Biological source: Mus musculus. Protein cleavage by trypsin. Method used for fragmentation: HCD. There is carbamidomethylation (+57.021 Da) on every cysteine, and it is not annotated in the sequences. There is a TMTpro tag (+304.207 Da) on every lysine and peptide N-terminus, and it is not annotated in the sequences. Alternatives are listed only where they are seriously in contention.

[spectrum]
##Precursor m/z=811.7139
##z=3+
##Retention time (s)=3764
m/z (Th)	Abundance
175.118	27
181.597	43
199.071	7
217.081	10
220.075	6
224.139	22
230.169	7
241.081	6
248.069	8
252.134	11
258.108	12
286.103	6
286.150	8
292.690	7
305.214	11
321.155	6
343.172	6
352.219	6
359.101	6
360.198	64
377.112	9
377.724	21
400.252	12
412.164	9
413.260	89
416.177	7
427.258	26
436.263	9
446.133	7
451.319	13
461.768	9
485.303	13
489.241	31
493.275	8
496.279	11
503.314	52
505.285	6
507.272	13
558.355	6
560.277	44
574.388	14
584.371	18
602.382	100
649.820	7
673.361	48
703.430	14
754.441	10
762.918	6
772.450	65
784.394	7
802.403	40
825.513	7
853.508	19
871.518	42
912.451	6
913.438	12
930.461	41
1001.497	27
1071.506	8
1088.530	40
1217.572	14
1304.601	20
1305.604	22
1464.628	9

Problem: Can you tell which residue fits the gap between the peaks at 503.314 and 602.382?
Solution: Here the gap is 99.068, a match for valine (V) with its residue mass of 99.068.

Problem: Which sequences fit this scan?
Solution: PTVTS(+79.97)VCSESAQELAEGQR, confident

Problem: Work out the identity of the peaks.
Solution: 602.382 is b(3); 772.450 is b(5)-H3PO4; 360.198 is y(3); 503.314 is b(2); 673.361 is y(6); 560.277 is y(5); 871.518 is b(6)-H3PO4; 930.461 is y(8); 1088.530 is y(10); 802.403 is y(7); 489.241 is y(4); 175.118 is y(1); 1001.497 is y(9); 1305.604 is y(12) M+1; 1304.601 is y(12); 584.371 is b(3)-H2O; 574.388 is a(3); 1217.572 is y(11); 703.430 is b(4); 485.303 is b(2)-H2O; 913.438 is y(8)-NH3; 258.108 is internal-QE; 305.214 is intact tag; 217.081 is internal-SE; 377.112 is internal-CSE; 1464.628 is y(13); 1071.506 is y(10)-NH3; 248.069 is internal-CS; 286.150 is y(2)-NH3; 199.071 is internal-SE-H2O; 784.394 is y(7)-H2O; 416.177 is internal-ESAQ; 343.172 is y(3)-NH3; 359.101 is internal-CSE-H2O; 220.075 is internal-CS-CO; 912.451 is y(8)-H2O

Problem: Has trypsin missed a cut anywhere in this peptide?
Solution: No.